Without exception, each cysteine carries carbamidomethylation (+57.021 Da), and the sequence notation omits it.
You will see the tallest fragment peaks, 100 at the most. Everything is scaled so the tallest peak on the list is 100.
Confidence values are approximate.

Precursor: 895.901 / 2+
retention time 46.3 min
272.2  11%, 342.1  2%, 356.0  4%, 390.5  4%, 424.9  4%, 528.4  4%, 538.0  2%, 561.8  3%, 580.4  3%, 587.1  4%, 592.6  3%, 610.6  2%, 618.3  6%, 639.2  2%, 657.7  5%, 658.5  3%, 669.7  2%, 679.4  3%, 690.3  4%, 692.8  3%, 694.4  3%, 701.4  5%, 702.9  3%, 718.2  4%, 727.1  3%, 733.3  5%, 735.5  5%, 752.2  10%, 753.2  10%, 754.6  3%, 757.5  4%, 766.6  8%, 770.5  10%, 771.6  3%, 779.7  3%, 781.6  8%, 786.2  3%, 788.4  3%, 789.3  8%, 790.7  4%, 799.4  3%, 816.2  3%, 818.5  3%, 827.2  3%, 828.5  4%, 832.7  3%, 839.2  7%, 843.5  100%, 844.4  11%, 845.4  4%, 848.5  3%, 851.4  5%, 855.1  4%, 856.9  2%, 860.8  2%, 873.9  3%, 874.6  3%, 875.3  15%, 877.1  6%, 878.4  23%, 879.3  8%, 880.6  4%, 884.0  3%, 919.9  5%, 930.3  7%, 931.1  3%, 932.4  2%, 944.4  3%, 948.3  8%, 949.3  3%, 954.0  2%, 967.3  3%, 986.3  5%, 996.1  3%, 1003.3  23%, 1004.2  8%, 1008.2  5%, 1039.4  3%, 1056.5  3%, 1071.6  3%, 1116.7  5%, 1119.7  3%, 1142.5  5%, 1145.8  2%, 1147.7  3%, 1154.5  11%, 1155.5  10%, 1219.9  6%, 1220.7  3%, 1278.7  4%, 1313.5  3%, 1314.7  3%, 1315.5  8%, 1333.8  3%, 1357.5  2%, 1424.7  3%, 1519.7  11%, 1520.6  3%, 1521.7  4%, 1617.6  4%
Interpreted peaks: 272.2 = y2 +PR, 618.3 = y5 +CAD, 843.5 = y7 +PQ, 1003.3 = y8 +C, 788.4 = b7, 948.3 = b8 +C, 1519.7 = b13, 986.3 = y8-17, 528.4 = b5-18, 770.5 = b7-18, 930.3 = b8-18, 1315.5 = b11-18, 771.6 = b7-18 13C, 844.4 = y7 13C, 949.3 = b8 13C, 1004.2 = y8 13C, 1520.6 = b13 13C
First choice: TLSEDELCPQCADPR - firm
Calculated mass: 1789.7611 Da; Bonds covered: 4 of 14; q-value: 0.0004; Residues whose order the peaks leave open: T1-L7, P9-Q10, C11-D13, P14-R15

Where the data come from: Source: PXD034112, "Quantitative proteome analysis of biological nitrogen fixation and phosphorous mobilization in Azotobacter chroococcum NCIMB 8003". Cells washed in phosphate buffer, sonicated, proteins precipitated with 2D Clean-Up kit, resuspended in urea buffer; label-free LC-MS/MS on Orbitrap Fusion. Conditions of this sample: organism: Azotobacter chroococcum; strain: NCIMB 8003; material: cells. Peptides were produced with trypsin as the protease. Instrument used: Orbitrap Fusion. Fragmentation used: CID. Fragment m/z values are accurate only to about 0.5.